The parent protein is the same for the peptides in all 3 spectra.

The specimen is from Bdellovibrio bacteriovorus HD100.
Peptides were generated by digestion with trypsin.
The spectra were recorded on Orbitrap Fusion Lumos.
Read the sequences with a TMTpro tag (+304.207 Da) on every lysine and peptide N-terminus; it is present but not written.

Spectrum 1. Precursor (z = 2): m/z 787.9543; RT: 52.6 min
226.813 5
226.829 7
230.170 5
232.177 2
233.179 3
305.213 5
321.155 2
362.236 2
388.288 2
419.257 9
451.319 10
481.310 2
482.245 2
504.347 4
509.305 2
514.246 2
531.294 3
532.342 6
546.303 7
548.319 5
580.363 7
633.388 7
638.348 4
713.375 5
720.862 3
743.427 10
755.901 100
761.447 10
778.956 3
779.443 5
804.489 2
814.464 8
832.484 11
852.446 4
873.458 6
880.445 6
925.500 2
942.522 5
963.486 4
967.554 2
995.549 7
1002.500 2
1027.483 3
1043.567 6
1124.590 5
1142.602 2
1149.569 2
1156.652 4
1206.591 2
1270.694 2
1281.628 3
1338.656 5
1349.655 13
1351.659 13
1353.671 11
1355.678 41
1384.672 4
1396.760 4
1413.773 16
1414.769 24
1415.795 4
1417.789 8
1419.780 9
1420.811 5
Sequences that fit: {"NLTQAYEK": "secure, 99%"}
Interpreted peaks:
- whole tag, 305.213
- b1, 419.257
- y1, 451.319
- a2, 504.347
- b2, 532.342
- y2, 580.363
- b3, 633.388
- y3, 743.427
- b4, 761.447
- parent-H2O++, 778.956
- parent-NH3++, 779.443
- a5, 804.489
- y4, 814.464
- b5, 832.484
- y5-NH3, 925.500
- y5, 942.522
- a6, 967.554
- b6, 995.549
- y6, 1043.567
- b7, 1124.590
- y7, 1156.652
Probable co-eluting peptide: GFEGGQM[Oxidation]PLYR [z=2] - b2 509.305, y4 548.319, b3 638.348, b6 880.445, b7 1027.483

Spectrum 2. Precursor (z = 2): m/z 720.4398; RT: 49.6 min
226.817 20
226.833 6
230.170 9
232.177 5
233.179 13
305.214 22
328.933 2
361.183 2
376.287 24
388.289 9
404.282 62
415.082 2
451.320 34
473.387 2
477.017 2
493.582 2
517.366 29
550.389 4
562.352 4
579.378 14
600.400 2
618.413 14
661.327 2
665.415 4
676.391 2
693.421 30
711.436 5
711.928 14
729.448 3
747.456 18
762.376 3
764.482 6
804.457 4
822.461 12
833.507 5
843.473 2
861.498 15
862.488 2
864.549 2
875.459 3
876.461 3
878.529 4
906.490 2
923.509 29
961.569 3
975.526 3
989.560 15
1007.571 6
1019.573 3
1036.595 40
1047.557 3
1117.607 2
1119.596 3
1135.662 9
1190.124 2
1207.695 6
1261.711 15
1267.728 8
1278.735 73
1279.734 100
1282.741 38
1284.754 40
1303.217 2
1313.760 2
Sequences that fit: {"VLTENQK": "secure, 99%"}
Interpreted peaks:
- whole tag, 305.214
- a1, 376.287
- b1, 404.282
- y1, 451.320
- b2, 517.366
- y2-NH3, 562.352
- y2, 579.378
- b3-H2O, 600.400
- b3, 618.413
- y3-NH3, 676.391
- y3, 693.421
- parent-H2O++, 711.436
- parent-NH3++, 711.928
- b4-H2O, 729.448
- b4, 747.456
- y4-H2O, 804.457
- y4, 822.461
- a5, 833.507
- b5, 861.498
- y5-NH3, 906.490
- y5, 923.509
- b6, 989.560
- y6-NH3, 1019.573
- y6, 1036.595

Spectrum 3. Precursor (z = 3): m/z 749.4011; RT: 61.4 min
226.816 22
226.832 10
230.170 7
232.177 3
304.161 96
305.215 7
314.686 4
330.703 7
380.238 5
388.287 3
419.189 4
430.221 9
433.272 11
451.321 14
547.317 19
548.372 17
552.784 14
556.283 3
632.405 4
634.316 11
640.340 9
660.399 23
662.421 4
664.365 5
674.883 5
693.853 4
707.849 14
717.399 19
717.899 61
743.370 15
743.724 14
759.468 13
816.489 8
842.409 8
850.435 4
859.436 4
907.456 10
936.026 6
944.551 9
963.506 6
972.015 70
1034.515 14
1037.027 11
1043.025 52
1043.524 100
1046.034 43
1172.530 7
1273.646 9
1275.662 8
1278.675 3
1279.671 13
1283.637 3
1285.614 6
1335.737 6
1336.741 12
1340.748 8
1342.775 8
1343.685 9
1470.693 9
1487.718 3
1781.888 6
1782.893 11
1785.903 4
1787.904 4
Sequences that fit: {"QNLVGQLNSEIGNRDER": "secure, 99%"}
Interpreted peaks:
- y2, 304.161
- whole tag, 305.215
- y3, 419.189
- y7++, 430.221
- b1, 433.272
- b2, 547.317
- a3, 632.405
- b3, 660.399
- parent-NH3+++, 743.724
- b4, 759.468
- b5, 816.489
- y7-NH3, 842.409
- y15++, 850.435
- y7, 859.436
- y16++, 907.456
- b6, 944.551
- b15-NH3++, 963.506
- b15++, 972.015
- y10-NH3, 1172.530
- y11-NH3, 1285.614
- y13-NH3, 1470.693
- y13, 1487.718

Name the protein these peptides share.
Hypthetical protein (Bd2100, Q6MLB4).

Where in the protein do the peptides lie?
QNLVGQLNSEIGNRDER (127-143), NLTQAYEK (315-322), VLTENQK (349-355).

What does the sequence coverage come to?
Residue count: 32 covered of 558 total (6%).